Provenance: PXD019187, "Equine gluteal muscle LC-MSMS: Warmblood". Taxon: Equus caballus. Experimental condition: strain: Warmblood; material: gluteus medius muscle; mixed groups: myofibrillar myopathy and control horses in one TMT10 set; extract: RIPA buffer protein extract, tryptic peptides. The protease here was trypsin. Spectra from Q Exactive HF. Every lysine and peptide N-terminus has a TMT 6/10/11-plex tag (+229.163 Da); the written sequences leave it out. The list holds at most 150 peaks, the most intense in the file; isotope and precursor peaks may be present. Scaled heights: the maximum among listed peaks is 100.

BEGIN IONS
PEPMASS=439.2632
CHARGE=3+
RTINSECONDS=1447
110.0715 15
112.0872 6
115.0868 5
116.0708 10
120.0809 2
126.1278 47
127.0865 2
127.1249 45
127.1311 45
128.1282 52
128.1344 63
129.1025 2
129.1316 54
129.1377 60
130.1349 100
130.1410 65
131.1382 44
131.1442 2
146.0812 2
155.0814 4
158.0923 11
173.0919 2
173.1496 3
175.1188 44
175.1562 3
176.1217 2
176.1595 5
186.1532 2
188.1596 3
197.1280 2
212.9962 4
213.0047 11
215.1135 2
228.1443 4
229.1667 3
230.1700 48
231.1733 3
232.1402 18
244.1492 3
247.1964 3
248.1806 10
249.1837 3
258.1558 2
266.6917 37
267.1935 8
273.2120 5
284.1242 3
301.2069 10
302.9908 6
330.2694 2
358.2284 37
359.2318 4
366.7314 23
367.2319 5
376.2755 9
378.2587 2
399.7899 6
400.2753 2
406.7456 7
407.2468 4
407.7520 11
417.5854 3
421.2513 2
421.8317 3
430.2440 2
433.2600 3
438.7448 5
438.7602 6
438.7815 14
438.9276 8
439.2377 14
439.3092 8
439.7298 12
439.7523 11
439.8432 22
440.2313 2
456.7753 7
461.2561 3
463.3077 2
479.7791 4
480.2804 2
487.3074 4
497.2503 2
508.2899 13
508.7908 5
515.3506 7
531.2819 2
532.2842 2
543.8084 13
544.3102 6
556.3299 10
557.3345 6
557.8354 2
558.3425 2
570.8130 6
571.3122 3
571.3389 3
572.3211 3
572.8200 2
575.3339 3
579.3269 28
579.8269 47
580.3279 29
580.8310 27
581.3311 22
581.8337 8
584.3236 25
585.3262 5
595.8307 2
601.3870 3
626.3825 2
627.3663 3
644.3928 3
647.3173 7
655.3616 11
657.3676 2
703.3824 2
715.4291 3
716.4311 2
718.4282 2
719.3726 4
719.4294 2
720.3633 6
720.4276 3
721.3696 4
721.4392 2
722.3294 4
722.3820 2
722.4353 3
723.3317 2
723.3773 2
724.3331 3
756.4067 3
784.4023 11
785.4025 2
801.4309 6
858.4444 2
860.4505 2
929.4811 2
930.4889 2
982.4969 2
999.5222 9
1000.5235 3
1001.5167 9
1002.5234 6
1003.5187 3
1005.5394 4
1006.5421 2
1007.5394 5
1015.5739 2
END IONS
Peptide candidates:
* AGPEAEKR (very high)
Mods: only the fixed ones
Elemental formula: C51[13C]8H100N14[15N]2O17
Calculated monoisotopic mass: 1314.7661 Da
Error: +1.2 ppm
Share of listed intensity explained: 60%
Cleavages seen: 6 of 7
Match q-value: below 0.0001
Protein match: non-specific serine/threonine protein kinase (SPEG, A0A3Q2LQW8)
Location: 655-662
Protein's organism: Equus caballus
Interpreted peaks: 112.0872 is imm. R-NH3, 126.1278 is tag reporter, 127.1249 is tag reporter, 127.1311 is tag reporter, 128.1282 is tag reporter, 128.1344 is tag reporter, 129.1316 is tag reporter, 129.1377 is tag reporter, 130.1349 is tag reporter, 130.1410 is tag reporter, 131.1382 is tag reporter, 131.1442 is tag reporter, 158.0923 is y1-NH3, 175.1188 is y1, 176.1217 is y1 iso1, 230.1700 is whole tag, 231.1733 is whole tag iso1, 266.6917 is y2^2+, 267.1935 is y2^2+ iso1, 273.2120 is a1, 284.1242 is internal GPE, 301.2069 is b1, 358.2284 is b2, 359.2318 is b2 iso1, 366.7314 is y4^2+, 367.2319 is y4^2+ iso1, 433.2600 is precursor-H2O^3+, 479.7791 is y6^2+, 480.2804 is y6^2+ iso1, 508.2899 is y7^2+, 508.7908 is y7^2+ iso1, 515.3506 is y2-NH3, 556.3299 is a4, 557.3345 is a4 iso1, 558.3425 is internal AEK, 571.3389 is b7^2+, 584.3236 is b4, 585.3262 is b4 iso1, 627.3663 is a5, 644.3928 is y3-NH3, 655.3616 is b5, 715.4291 is y4-NH3, 716.4311 is y4-NH3 iso1, 756.4067 is a6, 784.4023 is b6, 785.4025 is b6 iso1, 1015.5739 is y7